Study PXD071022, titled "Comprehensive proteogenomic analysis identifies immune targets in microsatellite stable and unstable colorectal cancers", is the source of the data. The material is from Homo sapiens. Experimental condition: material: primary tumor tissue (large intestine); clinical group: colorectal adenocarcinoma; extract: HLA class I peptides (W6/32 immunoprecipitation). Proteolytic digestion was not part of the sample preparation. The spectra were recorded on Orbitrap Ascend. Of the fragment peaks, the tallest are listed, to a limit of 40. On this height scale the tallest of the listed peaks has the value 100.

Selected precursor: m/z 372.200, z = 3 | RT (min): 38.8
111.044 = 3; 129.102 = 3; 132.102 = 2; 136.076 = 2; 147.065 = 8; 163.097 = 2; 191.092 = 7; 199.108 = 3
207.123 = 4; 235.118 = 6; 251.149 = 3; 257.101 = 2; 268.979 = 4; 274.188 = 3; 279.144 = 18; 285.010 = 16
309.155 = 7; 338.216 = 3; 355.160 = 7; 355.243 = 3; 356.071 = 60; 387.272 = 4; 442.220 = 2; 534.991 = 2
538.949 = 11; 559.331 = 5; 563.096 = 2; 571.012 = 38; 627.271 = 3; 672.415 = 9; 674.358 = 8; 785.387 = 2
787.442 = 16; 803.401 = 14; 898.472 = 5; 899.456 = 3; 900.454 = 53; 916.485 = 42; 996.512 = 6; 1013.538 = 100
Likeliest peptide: TPEDREVRL [firm, 99%]
Mods: none
Calculated mass: 1113.5778 Da
Explained intensity: 39%
Bond coverage: 6 of 8
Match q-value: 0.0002
Source protein: Proteasome assembly chaperone 1 (PSMG1, O95456)
Protein positions: 31-39
Neutral mass: 1113.578 Da
Residues the ladder does not order: R5-E6, V7-R8
Interpreted peaks:
111.044 = 3 [?]; 129.102 = 3 [?]; 132.102 = 2 [y1]; 136.076 = 2 [?]; 147.065 = 8 [?]; 163.097 = 2 [?]; 191.092 = 7 [?]; 199.108 = 3 [b2]
207.123 = 4 [?]; 235.118 = 6 [?]; 251.149 = 3 [?]; 257.101 = 2 [?]; 268.979 = 4 [?]; 274.188 = 3 [?]; 279.144 = 18 [?]; 285.010 = 16 [?]
309.155 = 7 [?]; 338.216 = 3 [?]; 355.160 = 7 [?]; 355.243 = 3 [?]; 356.071 = 60 [?]; 387.272 = 4 [y3]; 442.220 = 2 [?]; 534.991 = 2 [?]
538.949 = 11 [?]; 559.331 = 5 [?]; 563.096 = 2 [?]; 571.012 = 38 [?]; 627.271 = 3 [int PEDRE]; 672.415 = 9 [y5]; 674.358 = 8 [?]; 785.387 = 2 [?]
787.442 = 16 [y6]; 803.401 = 14 [?]; 898.472 = 5 [y7-18]; 899.456 = 3 [y7-17]; 900.454 = 53 [?]; 916.485 = 42 [y7]; 996.512 = 6 [y8-17]; 1013.538 = 100 [y8]